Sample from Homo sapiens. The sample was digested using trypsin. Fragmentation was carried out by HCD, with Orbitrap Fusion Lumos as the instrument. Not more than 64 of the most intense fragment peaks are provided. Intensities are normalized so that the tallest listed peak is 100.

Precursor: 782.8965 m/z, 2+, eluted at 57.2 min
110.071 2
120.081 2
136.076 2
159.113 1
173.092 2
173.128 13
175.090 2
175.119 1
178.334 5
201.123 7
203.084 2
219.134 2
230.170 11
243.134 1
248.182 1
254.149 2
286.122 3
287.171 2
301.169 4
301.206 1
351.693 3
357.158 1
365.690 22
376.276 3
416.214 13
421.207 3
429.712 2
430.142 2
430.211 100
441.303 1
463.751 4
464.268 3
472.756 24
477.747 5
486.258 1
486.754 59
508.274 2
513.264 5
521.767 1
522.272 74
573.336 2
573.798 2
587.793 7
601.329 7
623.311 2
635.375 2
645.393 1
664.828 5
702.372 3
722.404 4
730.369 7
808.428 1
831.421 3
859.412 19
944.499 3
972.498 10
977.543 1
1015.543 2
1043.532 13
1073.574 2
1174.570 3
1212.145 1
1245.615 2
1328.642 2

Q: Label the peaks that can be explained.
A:
219.134	y2+ +VT
464.268	b2+ +[+229.1629]-FS
601.329	b3+ +H
730.369	b4+ +E
859.412	b5+ +E
972.498	b6+ +I
486.754	b6++
1043.532	b7+ +A
522.272	b7++
1174.570	b8+ +M
587.793	b8++
1245.615	b9+ +A
623.311	b9++
201.123	y2-H2O+
477.747	b6-H2O++
513.264	b7-H2O++
1328.642	b10-H2O+
664.828	b10-H2O++
573.336	a3+
702.372	a4+
831.421	a5+
944.499	a6+
1015.543	a7+
173.092	internal AT
175.090	internal AM-CO
203.084	internal AM
243.134	internal EI
110.071	Imm-H
120.081	Imm-F
230.170	cleaved tag

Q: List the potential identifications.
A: [+229.1629]-FSHEEIAMATVT
Match confidence: very high

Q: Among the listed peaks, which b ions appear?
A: b2, b3, b4, b5, b6, b7, b8 and b9.

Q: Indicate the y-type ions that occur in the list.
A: y2.